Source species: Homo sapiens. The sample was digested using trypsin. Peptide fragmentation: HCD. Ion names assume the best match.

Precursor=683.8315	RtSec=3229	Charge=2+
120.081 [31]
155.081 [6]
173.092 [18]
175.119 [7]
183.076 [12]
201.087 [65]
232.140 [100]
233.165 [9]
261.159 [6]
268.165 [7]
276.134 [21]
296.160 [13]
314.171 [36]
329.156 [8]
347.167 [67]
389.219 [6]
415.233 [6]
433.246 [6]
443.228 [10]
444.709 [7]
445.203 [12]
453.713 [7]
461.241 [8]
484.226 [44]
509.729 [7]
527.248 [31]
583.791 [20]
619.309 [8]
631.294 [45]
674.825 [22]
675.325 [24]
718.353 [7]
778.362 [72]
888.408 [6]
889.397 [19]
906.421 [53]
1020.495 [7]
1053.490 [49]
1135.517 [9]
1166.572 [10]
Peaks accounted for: y2 at 232.140, y6 at 778.362, y3 at 347.167, b2 at 201.087, y7 at 906.421, y8 at 1053.490, y5 at 631.294, y4 at 484.226, b3 at 314.171, y8^2 at 527.248, imm F at 120.081, parent-H2O^2 iso1 at 675.325, parent-H2O^2 at 674.825, internal FQ at 276.134, y9^2 at 583.791, y7-NH3 at 889.397, a2 at 173.092, b3-H2O at 296.160, y7-NH3^2 at 445.203, b2-H2O at 183.076, y9 at 1166.572, b4-H2O at 443.228, internal LF-CO at 233.165, b9 at 1135.517, y10^2 at 619.309, y3-H2O at 329.156, b4 at 461.241, y1 at 175.119, b6-H2O at 718.353, y7^2 at 453.713, b8 at 1020.495, internal LFQ at 389.219, internal LF at 261.159, a4 at 433.246
Suggested sequence: EALFQFFHN[+0.9840]GR [near certain, 99%]
Mods: deamidation on N9; Precursor mass error: +1.4 ppm; Bond coverage: 10 of 10; Protein: Inositol hexakisphosphate kinase 2 (IP6K2, Q9UHH9); Position in protein: 287-297; Observed mass: 1365.648 Da; Order not shown by the fragments: none